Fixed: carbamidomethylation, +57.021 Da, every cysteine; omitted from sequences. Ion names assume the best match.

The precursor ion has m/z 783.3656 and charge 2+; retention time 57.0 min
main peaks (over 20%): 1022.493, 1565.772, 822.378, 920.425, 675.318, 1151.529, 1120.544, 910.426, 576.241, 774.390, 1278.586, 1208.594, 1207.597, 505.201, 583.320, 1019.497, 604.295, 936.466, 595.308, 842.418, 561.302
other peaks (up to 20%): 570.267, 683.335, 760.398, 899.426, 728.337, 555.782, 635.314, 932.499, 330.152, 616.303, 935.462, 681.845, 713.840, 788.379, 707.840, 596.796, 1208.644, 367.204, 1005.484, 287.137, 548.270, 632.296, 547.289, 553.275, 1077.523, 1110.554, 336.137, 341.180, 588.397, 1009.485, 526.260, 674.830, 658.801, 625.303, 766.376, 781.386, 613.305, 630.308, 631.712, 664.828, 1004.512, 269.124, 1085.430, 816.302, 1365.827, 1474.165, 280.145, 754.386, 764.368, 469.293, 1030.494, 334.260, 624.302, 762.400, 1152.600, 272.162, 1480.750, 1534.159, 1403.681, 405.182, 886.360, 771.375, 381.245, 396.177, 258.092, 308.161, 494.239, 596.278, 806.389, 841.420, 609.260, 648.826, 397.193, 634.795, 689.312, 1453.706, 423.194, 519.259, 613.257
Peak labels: 1022.493 [y(9)], 822.378 [y(7)], 675.318 [y(6)], 1151.529 [y(10)], 576.241 [y(5)], 505.201 [y(4)], 935.462 [y(8)], 287.137 [b(4)], 269.124 [b(4)-H2O], 613.257 [b(7)-H2O]
Peptide matches:
- GASAQESLFVADHAY (prob. 99%)
Modifications: none
Theoretical neutral mass: 1564.7158 Da
Share of listed intensity explained: 23%
Bonds covered: 8 of 14
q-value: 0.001
Protein match: Fructose-bisphosphate aldolase (LOC116045046, A0A8C9ZPZ2)
Neutral mass: 1564.717 Da
Order taken from the database: G1-A4, D12-Y15
Likely also present: FGLQTVCQAGIESR (2+), giving 547.289 [b(5)], 561.302 [y(5)], 760.398 [y(7)], 806.389 [b(7)], 920.425 [y(8)], 1005.484 [b(9)], 1019.497 [y(9)], 1120.544 [y(10)]

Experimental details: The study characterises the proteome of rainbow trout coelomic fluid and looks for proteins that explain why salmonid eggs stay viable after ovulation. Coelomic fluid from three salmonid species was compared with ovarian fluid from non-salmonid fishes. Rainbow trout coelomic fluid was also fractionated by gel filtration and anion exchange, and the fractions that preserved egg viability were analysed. Cleavage enzyme: trypsin. Spectra from timsTOF Pro.